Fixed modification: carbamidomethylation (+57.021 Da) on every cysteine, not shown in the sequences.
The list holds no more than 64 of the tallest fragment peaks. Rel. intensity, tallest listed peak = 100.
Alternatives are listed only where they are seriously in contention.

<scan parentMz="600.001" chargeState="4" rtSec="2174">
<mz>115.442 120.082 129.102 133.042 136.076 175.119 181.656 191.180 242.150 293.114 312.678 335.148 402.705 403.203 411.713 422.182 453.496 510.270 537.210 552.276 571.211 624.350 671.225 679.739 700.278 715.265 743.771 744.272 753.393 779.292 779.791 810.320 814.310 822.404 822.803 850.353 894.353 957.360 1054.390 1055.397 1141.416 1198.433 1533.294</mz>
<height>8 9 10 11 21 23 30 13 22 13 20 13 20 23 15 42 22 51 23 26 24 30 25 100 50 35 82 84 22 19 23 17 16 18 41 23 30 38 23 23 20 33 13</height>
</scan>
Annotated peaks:
y1 +R: 175.119
y2 +C: 335.148
y3 +S: 422.182
y4 +D: 537.210
y5 +Y: 700.278
y7 +GH: 894.353
y8 +C: 1054.390
y9 +S: 1141.416
y9^2+: 571.211
y10 +G: 1198.433
y11^2+ +C: 679.739
y11^3+: 453.496
y12^2+ +A: 715.265
y13^2+ +G: 743.771
y14^2+ +A: 779.292
y15^2+ +S: 822.803
b6: 753.393
y11-NH3^2+: 671.225
b4-H2O: 510.270
b7-H2O: 822.404
b7-H2O^2+: 411.713
C(cam) immonium: 133.042
Y immonium: 136.076
y13^2+ M+1: 744.272
y14^2+ M+1: 779.791
y8 M+1: 1055.397
Best match: ELREPQSAGACGSCGHYDSCR
ID confidence: 99%
Calculated mass: 2395.9692 Da
Intensity explained: 73%
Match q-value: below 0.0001
Observed mass: 2395.975 Da
Residues whose order the peaks leave open: E1-Q6, G15-H16

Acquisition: Sample origin: Mycobacterium tuberculosis H37Rv. Proteins were cut into peptides with trypsin. MS/MS acquired on Orbitrap Eclipse.